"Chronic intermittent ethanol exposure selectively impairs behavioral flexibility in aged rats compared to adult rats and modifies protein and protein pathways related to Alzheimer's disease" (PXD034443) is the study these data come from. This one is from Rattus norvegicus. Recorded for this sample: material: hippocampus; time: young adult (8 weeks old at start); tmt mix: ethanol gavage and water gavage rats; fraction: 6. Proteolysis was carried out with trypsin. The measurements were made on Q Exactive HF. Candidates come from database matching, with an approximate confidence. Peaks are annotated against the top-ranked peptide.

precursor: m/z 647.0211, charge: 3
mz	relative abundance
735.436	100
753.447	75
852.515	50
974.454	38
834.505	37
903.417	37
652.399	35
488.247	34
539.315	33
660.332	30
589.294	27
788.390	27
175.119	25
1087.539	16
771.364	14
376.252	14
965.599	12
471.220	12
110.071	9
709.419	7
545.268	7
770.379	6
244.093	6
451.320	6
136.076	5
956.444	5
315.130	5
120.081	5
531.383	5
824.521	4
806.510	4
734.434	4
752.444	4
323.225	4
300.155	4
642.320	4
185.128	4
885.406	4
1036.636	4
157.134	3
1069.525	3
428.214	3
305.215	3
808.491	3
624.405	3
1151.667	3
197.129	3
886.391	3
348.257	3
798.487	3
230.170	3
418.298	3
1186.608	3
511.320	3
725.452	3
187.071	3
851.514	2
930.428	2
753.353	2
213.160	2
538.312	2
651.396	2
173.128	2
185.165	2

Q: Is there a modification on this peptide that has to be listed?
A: Yep: a TMTpro tag on the N-terminus and deamidation on N14.

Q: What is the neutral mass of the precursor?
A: From (m/z − 1.00728) × 3 we get 1938.041 Da.

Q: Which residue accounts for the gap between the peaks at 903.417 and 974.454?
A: Gap 71.037: alanine (A), residue mass 71.037.

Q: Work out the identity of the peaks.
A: 175.119 [y1] | 488.247 [y4] | 589.294 [y5] | 660.332 [y6] | 788.390 [y7] | 903.417 [y8] | 974.454 [y9] | 1087.539 [y10] | 1186.608 [y11] | 376.252 [b1] | 539.315 [b2] | 652.399 [b3] | 753.447 [b4] | 852.515 [b5] | 965.599 [b6] | 1036.636 [b7] | 1151.667 [b8] | 471.220 [y4-NH3] | 642.320 [y6-H2O] | 770.379 [y7-H2O] | 771.364 [y7-NH3] | 885.406 [y8-H2O] | 886.391 [y8-NH3] | 956.444 [y9-H2O] | 1069.525 [y10-H2O] | 735.436 [b4-H2O] | 834.505 [b5-H2O] | 348.257 [a1] | 511.320 [a2] | 624.405 [a3] | 725.452 [a4] | 824.521 [a5] | 157.134 [internal LA-CO] | 185.128 [internal LA] | 185.165 [internal VL-CO] | 187.071 [internal AD] | 213.160 [internal VL] | 244.093 [internal DQ] | 300.155 [internal LAD] | 315.130 [internal ADQ] | 428.214 [internal LADQ] | 136.076 [imm Y] | 305.215 [cleaved tag]

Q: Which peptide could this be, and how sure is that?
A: (tmtpro)-AYLTVLADQATPTN(deam)R 0.95

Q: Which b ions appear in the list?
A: b1, b2, b3, b4, b5, b6, b7 and b8.